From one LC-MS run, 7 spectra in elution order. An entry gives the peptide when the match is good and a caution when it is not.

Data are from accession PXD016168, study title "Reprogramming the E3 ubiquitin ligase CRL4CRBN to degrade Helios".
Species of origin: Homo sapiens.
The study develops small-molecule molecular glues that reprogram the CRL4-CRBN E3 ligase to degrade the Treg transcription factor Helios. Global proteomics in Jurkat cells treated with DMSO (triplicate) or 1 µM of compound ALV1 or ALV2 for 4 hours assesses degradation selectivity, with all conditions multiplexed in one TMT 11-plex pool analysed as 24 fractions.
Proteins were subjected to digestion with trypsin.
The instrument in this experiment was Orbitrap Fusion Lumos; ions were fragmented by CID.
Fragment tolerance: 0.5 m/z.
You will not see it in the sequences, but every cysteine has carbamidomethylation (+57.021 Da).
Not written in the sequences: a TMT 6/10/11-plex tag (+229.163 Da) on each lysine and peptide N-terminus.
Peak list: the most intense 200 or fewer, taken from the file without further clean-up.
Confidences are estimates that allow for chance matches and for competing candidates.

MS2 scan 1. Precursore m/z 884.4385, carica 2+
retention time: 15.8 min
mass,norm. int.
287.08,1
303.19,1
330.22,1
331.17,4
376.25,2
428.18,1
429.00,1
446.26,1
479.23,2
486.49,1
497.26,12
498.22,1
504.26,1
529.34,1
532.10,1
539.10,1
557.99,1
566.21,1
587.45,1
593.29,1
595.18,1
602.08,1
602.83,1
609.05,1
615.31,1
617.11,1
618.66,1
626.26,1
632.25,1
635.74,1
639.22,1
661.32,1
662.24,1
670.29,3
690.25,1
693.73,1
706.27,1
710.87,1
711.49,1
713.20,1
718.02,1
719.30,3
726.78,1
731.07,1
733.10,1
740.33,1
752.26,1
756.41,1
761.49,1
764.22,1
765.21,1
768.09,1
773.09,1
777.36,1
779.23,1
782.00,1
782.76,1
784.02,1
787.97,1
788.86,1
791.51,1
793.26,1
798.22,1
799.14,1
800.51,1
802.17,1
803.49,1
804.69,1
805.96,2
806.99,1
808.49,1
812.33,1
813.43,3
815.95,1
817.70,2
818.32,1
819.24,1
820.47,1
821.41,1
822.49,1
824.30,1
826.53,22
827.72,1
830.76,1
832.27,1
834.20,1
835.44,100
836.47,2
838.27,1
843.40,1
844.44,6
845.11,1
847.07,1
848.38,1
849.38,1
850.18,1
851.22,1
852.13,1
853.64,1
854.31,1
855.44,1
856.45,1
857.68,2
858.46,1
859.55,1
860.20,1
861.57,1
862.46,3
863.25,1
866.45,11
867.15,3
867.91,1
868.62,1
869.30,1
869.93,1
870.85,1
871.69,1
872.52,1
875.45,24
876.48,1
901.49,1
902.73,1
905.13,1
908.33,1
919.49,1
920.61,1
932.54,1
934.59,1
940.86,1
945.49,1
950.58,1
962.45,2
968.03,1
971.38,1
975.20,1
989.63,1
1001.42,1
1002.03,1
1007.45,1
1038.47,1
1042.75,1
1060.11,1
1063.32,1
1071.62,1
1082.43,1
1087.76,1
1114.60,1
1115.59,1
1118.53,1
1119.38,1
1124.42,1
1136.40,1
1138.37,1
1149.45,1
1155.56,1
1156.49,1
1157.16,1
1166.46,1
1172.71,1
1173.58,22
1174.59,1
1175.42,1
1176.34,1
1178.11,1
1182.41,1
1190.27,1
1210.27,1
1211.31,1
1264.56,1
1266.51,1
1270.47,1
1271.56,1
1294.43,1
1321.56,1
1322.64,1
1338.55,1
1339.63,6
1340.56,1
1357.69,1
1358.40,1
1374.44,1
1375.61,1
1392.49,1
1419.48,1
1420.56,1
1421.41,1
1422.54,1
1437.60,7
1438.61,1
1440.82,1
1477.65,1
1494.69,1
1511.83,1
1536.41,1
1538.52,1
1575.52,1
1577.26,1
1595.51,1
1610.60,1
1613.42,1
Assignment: not identified

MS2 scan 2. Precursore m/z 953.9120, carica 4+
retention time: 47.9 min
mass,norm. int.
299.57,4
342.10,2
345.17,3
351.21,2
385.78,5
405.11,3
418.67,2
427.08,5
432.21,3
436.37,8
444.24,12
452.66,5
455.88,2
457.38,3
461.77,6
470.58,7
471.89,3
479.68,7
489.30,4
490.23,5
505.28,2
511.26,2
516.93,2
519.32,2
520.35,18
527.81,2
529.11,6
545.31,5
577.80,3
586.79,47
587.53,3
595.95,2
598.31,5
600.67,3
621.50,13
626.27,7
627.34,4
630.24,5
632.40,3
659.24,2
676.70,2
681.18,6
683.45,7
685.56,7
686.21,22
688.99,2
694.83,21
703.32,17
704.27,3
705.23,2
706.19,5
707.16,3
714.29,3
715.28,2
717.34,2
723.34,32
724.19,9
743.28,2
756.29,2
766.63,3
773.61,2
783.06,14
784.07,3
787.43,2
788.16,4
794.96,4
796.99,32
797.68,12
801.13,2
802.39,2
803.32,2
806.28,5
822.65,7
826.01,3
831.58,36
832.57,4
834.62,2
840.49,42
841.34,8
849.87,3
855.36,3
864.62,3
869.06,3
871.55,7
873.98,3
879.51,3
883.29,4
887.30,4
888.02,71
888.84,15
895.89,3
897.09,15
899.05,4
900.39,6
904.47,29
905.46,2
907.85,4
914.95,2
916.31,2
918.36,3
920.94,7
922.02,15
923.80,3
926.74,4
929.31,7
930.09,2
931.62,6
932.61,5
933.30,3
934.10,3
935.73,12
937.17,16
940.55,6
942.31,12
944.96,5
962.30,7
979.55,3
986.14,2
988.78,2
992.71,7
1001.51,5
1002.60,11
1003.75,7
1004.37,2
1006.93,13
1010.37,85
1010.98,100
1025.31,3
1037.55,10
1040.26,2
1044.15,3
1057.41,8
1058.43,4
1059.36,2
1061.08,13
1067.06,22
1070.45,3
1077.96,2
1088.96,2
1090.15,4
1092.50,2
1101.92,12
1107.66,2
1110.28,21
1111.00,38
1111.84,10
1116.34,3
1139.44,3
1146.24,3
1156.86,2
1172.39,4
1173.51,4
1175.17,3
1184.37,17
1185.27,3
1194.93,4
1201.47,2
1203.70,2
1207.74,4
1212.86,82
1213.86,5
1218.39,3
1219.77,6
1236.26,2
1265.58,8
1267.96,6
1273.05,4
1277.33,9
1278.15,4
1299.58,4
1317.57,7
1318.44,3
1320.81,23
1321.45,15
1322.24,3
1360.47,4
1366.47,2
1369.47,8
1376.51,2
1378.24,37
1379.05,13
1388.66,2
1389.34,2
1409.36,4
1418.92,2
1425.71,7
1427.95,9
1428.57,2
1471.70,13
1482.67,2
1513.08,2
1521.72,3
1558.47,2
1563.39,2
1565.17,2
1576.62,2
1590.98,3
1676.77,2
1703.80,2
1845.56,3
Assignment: DSGHGSTSVDSEGFSIPDTGSHCSSECVASTPGDR selected as M+1, 0.99
Modifications: only the fixed ones; Calculated monoisotopic mass: 3810.6172 Da; Explained intensity: 41%
Fragment assignments: y19^2 (1010.37) | y23^2 (1212.86) | b10^2 (586.79) | b15^2 (840.49) | y26^2 (1378.24) | b13^2 (723.34) | b14^2 (796.99) | y17^2 (904.47) | y25^2 (1320.81) | y7-17 (686.21) | y20^2 (1067.06) | b12^2 (694.83) | y21^2 (1110.28) | y22^2 (1184.37) | y7 (703.32) | b16^2 (897.09) | b29^3 (1061.08) | y4 (444.24) | y21-17^2 or y21-18^2 (1101.92) | y27^2 (1427.95) | y24^2 (1277.33) | b7^2 (436.37) | y12 (1265.58) | b4 (626.27) | b7 (871.55) | b5 (683.45) | y5 (545.31) | b3 (489.30) | b4 isotope (627.34) | y7 isotope (704.27) | b1 (345.17) | y6 (632.40) | b2 (432.21) | b12 (1388.66) | y8 (802.39)

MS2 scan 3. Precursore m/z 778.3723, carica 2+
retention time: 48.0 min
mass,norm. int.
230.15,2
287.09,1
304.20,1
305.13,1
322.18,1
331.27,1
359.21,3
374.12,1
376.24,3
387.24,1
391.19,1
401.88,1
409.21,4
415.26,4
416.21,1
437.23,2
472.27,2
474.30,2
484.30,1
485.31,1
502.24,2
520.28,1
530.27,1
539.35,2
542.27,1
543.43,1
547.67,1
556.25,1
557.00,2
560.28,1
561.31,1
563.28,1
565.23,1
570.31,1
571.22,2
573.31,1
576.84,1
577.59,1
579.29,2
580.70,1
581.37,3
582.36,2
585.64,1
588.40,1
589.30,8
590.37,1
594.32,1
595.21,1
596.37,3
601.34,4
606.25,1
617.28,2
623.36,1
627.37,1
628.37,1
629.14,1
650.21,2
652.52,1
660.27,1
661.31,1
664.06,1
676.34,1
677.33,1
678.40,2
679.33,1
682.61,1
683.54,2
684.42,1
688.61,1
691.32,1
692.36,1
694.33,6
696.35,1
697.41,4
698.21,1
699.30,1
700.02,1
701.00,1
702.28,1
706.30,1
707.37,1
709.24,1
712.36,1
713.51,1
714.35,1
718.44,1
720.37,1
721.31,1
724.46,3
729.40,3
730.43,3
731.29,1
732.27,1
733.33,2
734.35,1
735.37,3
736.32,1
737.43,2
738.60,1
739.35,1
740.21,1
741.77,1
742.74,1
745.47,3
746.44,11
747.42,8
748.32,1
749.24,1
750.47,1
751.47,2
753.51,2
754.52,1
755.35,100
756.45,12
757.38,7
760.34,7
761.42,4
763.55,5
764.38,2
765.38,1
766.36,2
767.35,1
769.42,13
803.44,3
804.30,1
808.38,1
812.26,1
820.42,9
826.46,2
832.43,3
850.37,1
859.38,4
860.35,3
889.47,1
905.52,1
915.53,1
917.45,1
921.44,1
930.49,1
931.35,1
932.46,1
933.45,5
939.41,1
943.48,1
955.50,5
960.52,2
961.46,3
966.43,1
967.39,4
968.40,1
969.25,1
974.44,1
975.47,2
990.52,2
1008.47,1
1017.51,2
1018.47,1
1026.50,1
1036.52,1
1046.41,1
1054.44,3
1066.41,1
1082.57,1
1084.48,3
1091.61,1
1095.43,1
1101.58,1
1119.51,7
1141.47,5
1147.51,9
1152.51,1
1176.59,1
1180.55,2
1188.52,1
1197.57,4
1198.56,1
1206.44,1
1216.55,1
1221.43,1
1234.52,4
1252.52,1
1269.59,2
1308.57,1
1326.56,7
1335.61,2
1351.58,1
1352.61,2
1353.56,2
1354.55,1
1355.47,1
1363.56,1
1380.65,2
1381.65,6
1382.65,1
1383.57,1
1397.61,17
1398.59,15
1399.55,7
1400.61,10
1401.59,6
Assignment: GQSSWGTGES[+27.9949]FR, 0.35
Fragment assignments: parent-18^2 (769.42) | b4 (589.30) | b9 (1119.51) | b11 (1381.65) | y10 (1141.47) | b7 (933.45) | b10 (1234.52) | b2 (415.26) | y8 (967.39) | y9 (1054.44) | y6 (724.46) | b6 (832.43) | y3 (437.23) | y11 (1269.59) | b3 (502.24) | y8 isotope (968.40) | b11 isotope (1382.65) | b4 isotope (590.37) | b2 isotope (416.21)

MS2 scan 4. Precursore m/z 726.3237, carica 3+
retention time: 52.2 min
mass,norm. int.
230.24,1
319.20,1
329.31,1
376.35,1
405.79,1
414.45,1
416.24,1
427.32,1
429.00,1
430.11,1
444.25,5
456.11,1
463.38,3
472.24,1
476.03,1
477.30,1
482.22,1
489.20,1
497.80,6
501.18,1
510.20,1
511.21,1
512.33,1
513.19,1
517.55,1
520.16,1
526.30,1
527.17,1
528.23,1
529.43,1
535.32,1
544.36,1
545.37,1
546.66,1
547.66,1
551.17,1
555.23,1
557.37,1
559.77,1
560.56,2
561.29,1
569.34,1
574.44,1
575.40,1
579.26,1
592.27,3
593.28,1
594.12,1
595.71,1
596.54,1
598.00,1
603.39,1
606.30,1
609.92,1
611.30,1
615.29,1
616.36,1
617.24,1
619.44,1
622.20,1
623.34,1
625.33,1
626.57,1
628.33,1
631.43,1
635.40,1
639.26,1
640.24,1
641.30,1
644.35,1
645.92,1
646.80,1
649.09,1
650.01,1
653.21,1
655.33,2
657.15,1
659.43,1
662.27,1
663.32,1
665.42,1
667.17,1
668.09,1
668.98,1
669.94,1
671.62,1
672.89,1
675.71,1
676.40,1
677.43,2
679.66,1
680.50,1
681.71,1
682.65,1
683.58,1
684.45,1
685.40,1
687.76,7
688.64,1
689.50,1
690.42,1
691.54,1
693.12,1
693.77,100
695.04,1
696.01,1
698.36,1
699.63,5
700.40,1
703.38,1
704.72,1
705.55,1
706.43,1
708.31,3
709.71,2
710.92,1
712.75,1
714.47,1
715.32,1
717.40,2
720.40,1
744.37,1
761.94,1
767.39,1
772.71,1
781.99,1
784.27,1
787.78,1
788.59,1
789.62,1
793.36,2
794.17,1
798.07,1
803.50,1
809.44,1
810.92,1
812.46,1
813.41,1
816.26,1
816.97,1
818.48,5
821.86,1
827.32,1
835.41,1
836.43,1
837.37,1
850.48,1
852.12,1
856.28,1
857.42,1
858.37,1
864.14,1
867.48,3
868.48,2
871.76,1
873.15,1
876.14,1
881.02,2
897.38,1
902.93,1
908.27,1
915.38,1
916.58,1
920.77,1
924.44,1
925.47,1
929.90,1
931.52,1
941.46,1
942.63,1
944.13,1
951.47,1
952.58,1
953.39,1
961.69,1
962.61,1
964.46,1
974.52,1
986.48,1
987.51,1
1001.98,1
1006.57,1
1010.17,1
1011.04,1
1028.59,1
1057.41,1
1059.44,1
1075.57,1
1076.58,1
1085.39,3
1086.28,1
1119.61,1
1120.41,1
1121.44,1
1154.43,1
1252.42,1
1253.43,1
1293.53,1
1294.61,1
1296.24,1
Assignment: VDIPRDS[+79.9663]GCFEGSESGR, 0.90
Modifications: phosphorylation on S7; Calculated monoisotopic mass: 2175.9459 Da; Precursor error: +1.5 ppm; Explained intensity: 56%
Fragment assignments: parent-98^3 (693.77) | b7-98^2 (497.80) | b2 (444.25) | y15-98^2 (818.48) | y15^2 (867.48) | y10 (1085.39) | y6 (592.27) | b6^2 (463.38) | b11^2 (793.36) | b14-98^2 (881.02) | y6 isotope (593.28) | y10 isotope (1086.28)

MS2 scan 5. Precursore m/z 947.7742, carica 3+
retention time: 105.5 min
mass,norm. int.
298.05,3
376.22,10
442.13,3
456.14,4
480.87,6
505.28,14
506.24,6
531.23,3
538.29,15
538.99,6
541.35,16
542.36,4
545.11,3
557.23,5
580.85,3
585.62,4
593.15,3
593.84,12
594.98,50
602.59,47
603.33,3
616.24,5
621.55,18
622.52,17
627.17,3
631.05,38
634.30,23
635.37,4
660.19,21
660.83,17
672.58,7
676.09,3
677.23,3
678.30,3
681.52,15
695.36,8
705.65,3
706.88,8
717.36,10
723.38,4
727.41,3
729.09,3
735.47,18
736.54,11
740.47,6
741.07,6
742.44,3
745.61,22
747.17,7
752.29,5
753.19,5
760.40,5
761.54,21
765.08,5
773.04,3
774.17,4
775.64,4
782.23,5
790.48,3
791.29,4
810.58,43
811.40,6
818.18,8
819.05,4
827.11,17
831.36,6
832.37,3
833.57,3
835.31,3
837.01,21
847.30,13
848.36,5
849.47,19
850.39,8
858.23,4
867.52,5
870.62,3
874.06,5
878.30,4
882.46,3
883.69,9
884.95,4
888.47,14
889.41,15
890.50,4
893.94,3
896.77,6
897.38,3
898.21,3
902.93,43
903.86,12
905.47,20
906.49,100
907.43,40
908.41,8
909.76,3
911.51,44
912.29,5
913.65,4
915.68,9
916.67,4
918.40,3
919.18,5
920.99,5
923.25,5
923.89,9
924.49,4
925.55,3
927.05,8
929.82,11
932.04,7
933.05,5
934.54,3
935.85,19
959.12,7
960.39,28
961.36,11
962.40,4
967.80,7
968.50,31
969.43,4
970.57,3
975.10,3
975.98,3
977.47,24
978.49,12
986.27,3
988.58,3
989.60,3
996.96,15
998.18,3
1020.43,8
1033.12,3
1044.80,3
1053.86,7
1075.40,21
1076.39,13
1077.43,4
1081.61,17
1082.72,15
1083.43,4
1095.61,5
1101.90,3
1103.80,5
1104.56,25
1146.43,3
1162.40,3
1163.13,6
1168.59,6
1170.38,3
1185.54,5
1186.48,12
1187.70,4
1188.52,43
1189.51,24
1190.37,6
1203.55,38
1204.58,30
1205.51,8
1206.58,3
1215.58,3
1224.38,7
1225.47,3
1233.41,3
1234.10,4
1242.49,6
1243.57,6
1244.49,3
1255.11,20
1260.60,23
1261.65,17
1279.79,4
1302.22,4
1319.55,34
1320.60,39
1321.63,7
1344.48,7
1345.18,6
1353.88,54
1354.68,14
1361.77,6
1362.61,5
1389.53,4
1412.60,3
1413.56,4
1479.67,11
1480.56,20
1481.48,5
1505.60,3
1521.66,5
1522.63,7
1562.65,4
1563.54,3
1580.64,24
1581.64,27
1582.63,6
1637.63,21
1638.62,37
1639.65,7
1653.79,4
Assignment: EM[+15.9949]DPEIDIMCTGPEAGNTEEK selected as M+1, 0.99
Modifications: oxidation on M2; Calculated monoisotopic mass: 2839.2968 Da; Explained intensity: 44%
Fragment assignments: y6 (906.49) | b8^2 (594.98) | y9^2 (602.59) | b8 (1188.52) | b12-18^2 (810.58) | y6 isotope (907.43) | y10^2 (631.05) | y9 (1203.55) | b9 (1319.55) | y9 isotope (1204.58) | b6 (960.39) | b11 isotope (1581.64) | b11 (1580.64) | y7 (977.47) | b8 isotope (1189.51) | y10 (1260.60) | y3 (634.30) | b12 (1637.63) | b7 (1075.40) | y12^2 (761.54) | y5 (849.47) | y4 (735.47) | y10 isotope (1261.65) | y13^2 (827.11) | y6-17 (889.41) | y11^2 (681.52) | y2 (505.28) | y6-18 (888.47) | b5 (847.30) | b7 isotope (1076.39) | y7 isotope (978.49) | b10 (1479.67) | b6 isotope (961.36) | y4-18 (717.36) | y1 (376.22) | y14^2 (883.69) | y5 isotope (850.39) | y5-18 (831.36) | y9-18 (1185.54) | y12 (1521.66) | b5 isotope (848.36) | y6-17 isotope (890.50) | y3 isotope (635.37)

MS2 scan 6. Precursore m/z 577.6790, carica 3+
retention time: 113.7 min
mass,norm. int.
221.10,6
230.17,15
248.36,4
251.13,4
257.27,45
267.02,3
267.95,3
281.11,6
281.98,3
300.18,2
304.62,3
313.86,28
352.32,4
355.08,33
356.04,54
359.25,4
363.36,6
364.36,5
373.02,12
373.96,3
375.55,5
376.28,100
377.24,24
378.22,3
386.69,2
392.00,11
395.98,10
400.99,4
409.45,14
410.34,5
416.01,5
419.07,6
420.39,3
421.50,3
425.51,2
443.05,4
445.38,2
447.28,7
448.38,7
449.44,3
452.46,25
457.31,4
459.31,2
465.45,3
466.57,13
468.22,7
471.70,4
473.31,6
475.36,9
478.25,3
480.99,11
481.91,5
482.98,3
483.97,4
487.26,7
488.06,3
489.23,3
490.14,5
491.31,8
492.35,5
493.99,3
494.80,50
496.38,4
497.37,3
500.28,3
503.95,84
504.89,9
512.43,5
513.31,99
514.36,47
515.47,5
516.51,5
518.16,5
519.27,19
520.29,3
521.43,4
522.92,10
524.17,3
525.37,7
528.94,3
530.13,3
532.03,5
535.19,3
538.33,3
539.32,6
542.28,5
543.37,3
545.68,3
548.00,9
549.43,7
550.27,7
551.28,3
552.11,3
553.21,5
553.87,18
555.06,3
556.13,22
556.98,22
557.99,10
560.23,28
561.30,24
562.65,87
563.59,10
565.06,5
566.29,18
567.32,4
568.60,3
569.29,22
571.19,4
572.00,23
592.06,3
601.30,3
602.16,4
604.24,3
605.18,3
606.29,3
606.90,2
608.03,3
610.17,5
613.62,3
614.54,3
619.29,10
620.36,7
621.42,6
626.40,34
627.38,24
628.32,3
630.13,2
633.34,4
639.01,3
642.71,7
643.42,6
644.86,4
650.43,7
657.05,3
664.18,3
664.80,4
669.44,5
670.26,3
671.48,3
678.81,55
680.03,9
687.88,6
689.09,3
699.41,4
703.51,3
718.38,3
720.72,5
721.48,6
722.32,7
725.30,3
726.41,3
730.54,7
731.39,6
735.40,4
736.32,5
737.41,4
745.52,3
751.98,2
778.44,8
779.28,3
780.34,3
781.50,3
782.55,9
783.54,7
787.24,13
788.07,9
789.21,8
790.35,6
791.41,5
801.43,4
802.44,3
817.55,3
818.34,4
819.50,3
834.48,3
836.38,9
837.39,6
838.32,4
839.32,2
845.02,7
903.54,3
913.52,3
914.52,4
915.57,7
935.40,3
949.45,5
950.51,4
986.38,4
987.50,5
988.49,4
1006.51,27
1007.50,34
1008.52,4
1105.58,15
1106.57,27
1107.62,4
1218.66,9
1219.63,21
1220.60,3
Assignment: FTATAS[+27.9949]LGVIHK, 0.80 or FTAT[+27.9949]ASLGVIHK, 0.05
Fragment assignments under the best match: y1 (376.28) | y2 (513.31) | b8^2 (503.95) | b11^2 (678.81) | b8-18^2 (494.80) | y2^2 (257.27) | y3 (626.40) | y3^2 (313.86) | b8 (1006.51) | y11^3 (452.46) | parent-18^3 (572.00) | b9 (1105.58) | y5^2 (392.00) | b10 (1218.66) | b7^2 (475.36) | y5 (782.55) | b6 (836.38) | b4 (650.43) | b5 (721.48) | b2 (478.25)

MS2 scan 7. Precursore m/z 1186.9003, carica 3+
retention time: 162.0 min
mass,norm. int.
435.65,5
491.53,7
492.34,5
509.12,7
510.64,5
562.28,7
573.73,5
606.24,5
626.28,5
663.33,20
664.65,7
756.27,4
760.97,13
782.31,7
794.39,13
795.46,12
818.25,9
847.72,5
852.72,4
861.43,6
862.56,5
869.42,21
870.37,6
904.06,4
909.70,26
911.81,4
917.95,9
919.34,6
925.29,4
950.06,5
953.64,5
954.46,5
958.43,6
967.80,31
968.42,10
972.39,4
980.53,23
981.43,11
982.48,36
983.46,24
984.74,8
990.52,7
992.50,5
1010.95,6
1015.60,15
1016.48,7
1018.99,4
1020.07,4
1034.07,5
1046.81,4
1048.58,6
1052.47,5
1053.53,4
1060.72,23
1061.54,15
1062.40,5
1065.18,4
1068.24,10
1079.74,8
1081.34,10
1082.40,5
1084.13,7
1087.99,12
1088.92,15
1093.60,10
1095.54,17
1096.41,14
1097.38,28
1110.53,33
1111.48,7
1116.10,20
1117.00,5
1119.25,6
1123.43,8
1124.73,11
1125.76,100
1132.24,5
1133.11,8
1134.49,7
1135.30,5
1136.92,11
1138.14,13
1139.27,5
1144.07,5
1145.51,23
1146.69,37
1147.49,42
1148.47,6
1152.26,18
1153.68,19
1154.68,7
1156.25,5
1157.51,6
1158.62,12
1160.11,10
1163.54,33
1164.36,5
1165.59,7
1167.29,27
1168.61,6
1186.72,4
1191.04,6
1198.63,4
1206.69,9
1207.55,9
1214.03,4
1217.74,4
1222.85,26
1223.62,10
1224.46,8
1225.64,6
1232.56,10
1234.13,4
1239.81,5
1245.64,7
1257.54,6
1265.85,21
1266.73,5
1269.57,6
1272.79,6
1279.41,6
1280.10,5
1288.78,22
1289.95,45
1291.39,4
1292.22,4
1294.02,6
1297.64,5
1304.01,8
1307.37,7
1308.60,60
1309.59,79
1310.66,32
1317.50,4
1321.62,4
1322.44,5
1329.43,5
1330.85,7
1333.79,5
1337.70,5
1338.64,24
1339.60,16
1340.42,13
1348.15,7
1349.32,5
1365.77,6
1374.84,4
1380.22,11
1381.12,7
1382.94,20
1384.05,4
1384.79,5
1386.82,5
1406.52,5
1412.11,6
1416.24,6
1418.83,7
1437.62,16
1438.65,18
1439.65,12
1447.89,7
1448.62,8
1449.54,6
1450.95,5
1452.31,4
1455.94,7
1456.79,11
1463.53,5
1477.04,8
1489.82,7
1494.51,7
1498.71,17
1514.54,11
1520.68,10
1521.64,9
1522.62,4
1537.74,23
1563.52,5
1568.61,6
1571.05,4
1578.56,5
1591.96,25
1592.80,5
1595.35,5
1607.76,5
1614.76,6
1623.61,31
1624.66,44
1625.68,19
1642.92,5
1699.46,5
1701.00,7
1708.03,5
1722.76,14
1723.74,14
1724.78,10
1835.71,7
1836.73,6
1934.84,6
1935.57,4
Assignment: HGVCWIYYPDGGSLVGEVNEDGEMTGEK selected as M+2, 0.65 or HGVCWIYYPDGGSLVGEVN[+0.9840]EDGEMTGEK selected as M+1, 0.35
Fragment assignments under the best match: b8 (1308.60) | b6 (982.48) | b18^2 (1110.53) | b15^2 (967.80) | y13 (1623.61) | b19^2 (1167.29) | y10 (1338.64) | b6 isotope (983.46) | b7 (1145.51) | b17^2 (1060.72) | y7 (980.53) | b5 (869.42) | y4 (663.33) | y20-18^2 (1116.10) | b24-18^2 (1438.65) | y8 (1095.54) | y10 isotope (1339.60) | y11 (1437.62) | y8 isotope (1096.41) | y14 (1722.76) | y14 isotope (1723.74) | y5 (794.39) | b10^2 (760.97) | y7 isotope (981.43) | b10 (1520.68) | y21^2 (1206.69) | b14^2 (917.95) | b10 isotope (1521.64) | y3 (562.28) | b5 isotope (870.37)